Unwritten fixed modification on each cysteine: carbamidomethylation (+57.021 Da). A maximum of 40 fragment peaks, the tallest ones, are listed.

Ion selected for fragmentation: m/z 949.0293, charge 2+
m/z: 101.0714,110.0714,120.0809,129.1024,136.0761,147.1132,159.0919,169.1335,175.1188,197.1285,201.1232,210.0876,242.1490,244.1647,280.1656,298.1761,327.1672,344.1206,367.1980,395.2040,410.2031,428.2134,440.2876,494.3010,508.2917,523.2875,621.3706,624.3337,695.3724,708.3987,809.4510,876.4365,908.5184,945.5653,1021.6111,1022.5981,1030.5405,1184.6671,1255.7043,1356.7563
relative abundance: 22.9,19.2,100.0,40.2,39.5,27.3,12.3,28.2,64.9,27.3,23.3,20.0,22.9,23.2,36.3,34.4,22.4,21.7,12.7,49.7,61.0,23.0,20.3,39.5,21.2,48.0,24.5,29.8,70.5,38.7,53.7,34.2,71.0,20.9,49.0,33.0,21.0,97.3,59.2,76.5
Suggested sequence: (carb)-SPVTLTAYIVTSLLGYR (confident)
Modified residues: carbamylation on the N-terminus
Chemical formula: C87H141N21O26
Monoisotopic mass: 1896.0357 Da
Mass error: +4.4 ppm
Observed mass: 1896.044 Da
Order not shown by the fragments: S1-V3, G15-Y16
Labelled peaks: 175.1188 = y1; 395.2040 = y3; 508.2917 = y4; 621.3706 = y5; 708.3987 = y6; 809.4510 = y7; 908.5184 = y8; 1021.6111 = y9; 1184.6671 = y10; 1255.7043 = y11; 1356.7563 = y12; 327.1672 = b3; 428.2134 = b4; 210.0876 = b2-H2O; 410.2031 = b4-H2O; 523.2875 = b5-H2O; 624.3337 = b6-H2O; 695.3724 = b7-H2O; 169.1335 = PV-CO internal; 197.1285 = PV internal; 201.1232 = VT internal; 280.1656 = PVT-H2O internal; 298.1761 = PVT internal; 136.0761 = immonium Y

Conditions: Taxonomy: Homo sapiens. Sample details: material: cell line; strain: KURAMOCHI. Digest: trypsin. The experiment used HCD for fragmentation.